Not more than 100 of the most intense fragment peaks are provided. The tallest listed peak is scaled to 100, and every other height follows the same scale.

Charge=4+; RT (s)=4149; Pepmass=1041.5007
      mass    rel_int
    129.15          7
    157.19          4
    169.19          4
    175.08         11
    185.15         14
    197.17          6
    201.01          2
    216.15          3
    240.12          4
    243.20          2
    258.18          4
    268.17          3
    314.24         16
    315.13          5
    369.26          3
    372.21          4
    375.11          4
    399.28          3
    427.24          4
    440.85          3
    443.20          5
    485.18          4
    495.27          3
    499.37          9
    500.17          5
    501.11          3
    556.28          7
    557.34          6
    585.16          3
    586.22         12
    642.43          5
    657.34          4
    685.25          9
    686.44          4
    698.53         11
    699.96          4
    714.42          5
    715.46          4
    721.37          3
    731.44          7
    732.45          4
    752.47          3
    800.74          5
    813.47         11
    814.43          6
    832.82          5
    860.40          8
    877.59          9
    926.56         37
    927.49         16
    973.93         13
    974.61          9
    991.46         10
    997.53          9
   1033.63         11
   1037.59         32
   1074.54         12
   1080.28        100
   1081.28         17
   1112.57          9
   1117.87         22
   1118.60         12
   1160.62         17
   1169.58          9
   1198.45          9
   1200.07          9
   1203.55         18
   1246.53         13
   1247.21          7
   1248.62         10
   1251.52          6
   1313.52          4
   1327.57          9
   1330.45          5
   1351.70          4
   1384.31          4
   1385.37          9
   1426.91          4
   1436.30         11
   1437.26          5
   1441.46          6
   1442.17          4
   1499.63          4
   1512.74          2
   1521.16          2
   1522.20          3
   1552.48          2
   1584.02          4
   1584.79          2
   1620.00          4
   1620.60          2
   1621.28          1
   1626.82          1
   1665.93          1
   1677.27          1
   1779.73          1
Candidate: LAELEEKLPVAVNEQTGNGERDEMDLLGDHEENLAER 99%
Modified residues: none; Formula: C173H280N50O67S; Error: -0.6 ppm; Share of listed intensity explained: 54%; Bonds covered: 19 of 36; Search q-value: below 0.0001; Taxon: Homo sapiens; Precursor neutral mass: 4161.974 Da
Ion assignments:
175.08  y1
185.15  b2
314.24  b3
375.11  y3
399.28  a4
427.24  b4
499.37  y8(2+)
556.28  b5
657.34  a6
685.25  b6
686.44  b6+i
698.53  y12(2+)
714.42  y6-NH3
731.44  y6
732.45  y6+i
813.47  b7
814.43  b7+i
860.40  y7
926.56  b8
927.49  b8+i
997.53  y8
1080.28  y29(3+)
1112.57  y9
1117.87  y30(3+)
1160.62  y31(3+)
1169.58  y10
1200.07  y21(2+)
1203.55  y32(3+)
1246.53  y33(3+)
1436.30  y25(2+)
1441.46  b26(2+)
1521.16  y27(2+)
1584.02  b29(2+)

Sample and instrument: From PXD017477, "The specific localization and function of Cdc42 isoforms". Sample origin: Homo sapiens. Sample conditions: strain: HEK; material: cell lysate; extract: GFP-Trap immunoprecipitation, on-bead trypsin/LysC digest; time: 2 days after transfection. Proteolysis was carried out with trypsin. Recorded with HCD fragmentation (instrument: Orbitrap Fusion). MS2 resolution: low (0.5 m/z tolerance).